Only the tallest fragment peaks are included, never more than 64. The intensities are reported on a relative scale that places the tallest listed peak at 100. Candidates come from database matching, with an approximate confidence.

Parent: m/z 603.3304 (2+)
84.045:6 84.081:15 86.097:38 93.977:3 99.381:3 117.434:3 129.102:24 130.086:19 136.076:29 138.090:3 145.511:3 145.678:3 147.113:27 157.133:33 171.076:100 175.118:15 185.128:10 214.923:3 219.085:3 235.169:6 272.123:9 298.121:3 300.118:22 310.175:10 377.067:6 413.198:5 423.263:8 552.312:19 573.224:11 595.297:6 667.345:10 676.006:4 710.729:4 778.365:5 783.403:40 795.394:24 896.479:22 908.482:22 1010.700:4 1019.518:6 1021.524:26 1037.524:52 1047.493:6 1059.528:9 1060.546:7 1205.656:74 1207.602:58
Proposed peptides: {"AITERPDLYK": "fairly confident, 90%"}
PTMs: none
Molecular formula: C54H88N14O17
Calculated monoisotopic mass: 1204.6452 Da
Mass error: +0.9 ppm
Explained intensity: 48%
Backbone bonds with an ion: 4 of 9
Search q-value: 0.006
Protein match: prolyl oligopeptidase (SAMN05444388_102614, A0A1M5JMP6)
Location: 577-586
Neutral mass: 1204.646 Da
Assigned peaks:
84.045 immonium E-H2O
84.081 immonium K-NH3
86.097 immonium L/I
129.102 y1-H2O
130.086 y1-NH3
136.076 immonium Y
147.113 y1
157.133 a2
185.128 b2
310.175 y2
423.263 y3
783.403 b7
896.479 b8
1021.524 y8
1059.528 b9
1205.656 p

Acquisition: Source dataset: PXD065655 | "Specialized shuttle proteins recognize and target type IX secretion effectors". The sample analysed here came from Flavobacterium johnsoniae. Sample details: strain: CJ1827 (streptomycin-resistant derivative of ATCC 17061); material: cell lysate; medium: Casitone Yeast Extract (CYE); extract: anti-GFP co-immunoprecipitation after DSSO cross-linking. Proteolysis: trypsin. Instrument used: Q Exactive Plus. Fragment peaks have been charge-reduced to 1+ wherever their charge could be determined.